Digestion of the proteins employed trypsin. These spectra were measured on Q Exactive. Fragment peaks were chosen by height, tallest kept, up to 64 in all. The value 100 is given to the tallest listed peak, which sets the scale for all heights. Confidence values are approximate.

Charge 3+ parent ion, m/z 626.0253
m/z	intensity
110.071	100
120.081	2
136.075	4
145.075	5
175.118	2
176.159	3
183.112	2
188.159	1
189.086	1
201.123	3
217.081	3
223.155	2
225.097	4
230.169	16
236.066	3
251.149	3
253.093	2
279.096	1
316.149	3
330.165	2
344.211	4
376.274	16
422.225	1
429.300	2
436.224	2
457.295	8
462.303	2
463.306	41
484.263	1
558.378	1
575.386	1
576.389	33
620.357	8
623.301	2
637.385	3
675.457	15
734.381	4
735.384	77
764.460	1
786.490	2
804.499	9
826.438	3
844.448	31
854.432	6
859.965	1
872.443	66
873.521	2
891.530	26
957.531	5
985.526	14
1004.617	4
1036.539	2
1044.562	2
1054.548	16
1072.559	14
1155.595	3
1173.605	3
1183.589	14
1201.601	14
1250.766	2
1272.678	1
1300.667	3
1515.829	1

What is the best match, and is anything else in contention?
[TMT6plex]-NLYDHLSEVISK[TMT6plex] - firm, 99%

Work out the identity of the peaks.
110.07 -> imm H, 136.08 -> imm Y, 183.11 -> internal LS-H2O, 189.09 -> internal SE-CO, 201.12 -> internal LS, 217.08 -> internal SE, 223.16 -> internal HL-CO, 225.10 -> internal DH-CO, 230.17 -> intact tag, 251.15 -> internal HL, 253.09 -> internal DH, 279.10 -> internal YD, 316.15 -> internal SEV, 330.17 -> internal LSE, 344.21 -> b1+, 376.27 -> y1+, 429.30 -> a2+, 457.30 -> b2+, 463.31 -> y2+, 484.26 -> b6-H2O++, 558.38 -> y3-H2O+, 576.39 -> y3+, 620.36 -> b3+, 675.46 -> y4+, 735.38 -> b4+, 786.49 -> y5-H2O+, 804.50 -> y5+, 844.45 -> a5+, 854.43 -> b5-H2O+, 872.44 -> b5+, 873.52 -> y6-H2O+, 891.53 -> y6+, 957.53 -> a6+, 985.53 -> b6+, 1004.62 -> y7+, 1044.56 -> a7+, 1054.55 -> b7-H2O+, 1072.56 -> b7+, 1173.61 -> a8+, 1183.59 -> b8-H2O+, 1201.60 -> b8+, 1272.68 -> a9+, 1300.67 -> b9+, 1515.83 -> y11-NH3+

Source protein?
Uncharacterized protein (NEMVEDRAFT_v1g239375, A7RMI3), residues 26 to 37.

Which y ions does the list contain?
y1, y2, y3, y4, y5, y6 and y7.